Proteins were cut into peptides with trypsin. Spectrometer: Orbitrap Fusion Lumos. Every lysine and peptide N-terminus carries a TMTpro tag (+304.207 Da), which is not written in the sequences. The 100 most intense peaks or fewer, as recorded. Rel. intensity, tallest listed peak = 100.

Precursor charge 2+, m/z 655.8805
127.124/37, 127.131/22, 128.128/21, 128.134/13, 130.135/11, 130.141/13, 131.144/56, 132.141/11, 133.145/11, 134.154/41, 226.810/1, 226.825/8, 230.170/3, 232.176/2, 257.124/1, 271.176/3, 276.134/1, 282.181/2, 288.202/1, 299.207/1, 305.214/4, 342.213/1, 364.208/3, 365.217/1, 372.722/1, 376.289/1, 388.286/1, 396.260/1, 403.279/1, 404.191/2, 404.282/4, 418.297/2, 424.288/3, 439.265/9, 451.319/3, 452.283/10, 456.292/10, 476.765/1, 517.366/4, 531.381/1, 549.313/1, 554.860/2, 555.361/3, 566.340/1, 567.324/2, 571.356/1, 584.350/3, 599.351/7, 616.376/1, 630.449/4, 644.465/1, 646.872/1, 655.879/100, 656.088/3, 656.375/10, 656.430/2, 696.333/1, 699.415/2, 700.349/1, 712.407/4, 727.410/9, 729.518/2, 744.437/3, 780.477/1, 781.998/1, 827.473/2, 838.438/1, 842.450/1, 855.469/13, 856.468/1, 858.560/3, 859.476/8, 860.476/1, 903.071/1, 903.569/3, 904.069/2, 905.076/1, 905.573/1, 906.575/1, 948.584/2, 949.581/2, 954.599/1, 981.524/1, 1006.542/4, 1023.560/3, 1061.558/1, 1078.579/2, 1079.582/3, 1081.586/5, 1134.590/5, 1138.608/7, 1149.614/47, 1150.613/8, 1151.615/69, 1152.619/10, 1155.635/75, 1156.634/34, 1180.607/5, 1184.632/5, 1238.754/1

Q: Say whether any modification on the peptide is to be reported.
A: Modifications to report: none.

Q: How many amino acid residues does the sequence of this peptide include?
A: 8 amino acid residues.

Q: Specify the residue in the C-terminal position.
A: Arginine (R)

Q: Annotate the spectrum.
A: y2 at 288.202, y4 at 456.292, y5 at 584.350, y6 at 712.407, y7 at 859.476, b1 at 452.283, b2 at 599.351, b3 at 727.410, b4 at 855.469, b6 at 1023.560, y2-NH3 at 271.176, y3-NH3 at 342.213, y4-NH3 at 439.265, y5-NH3 at 567.324, y7-NH3 at 842.450, b4-NH3 at 838.438, a1 at 424.288, a2 at 571.356, a3 at 699.415, a4 at 827.473, precursor-H2O^2 at 646.872, precursor^2 at 655.879, internal-PAL at 282.181, internal-FQQ at 404.191, intact tag at 305.214, reporter at 127.124, reporter at 127.131, reporter at 128.128, reporter at 128.134, reporter at 130.135, reporter at 130.141, reporter at 131.144, reporter at 132.141, reporter at 133.145, reporter at 134.154, precursor^2+i at 656.375, b4+i at 856.468, y7+i at 860.476

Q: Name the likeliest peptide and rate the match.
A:
#1 FFQQPALR (prob. 0.99)
Probable co-eluting peptide: VLLVEPEKK [z=3] - y1 at 451.319, b2 at 517.366, b3 at 630.449, b4 at 729.518, b5 at 858.560, y5 at 1238.754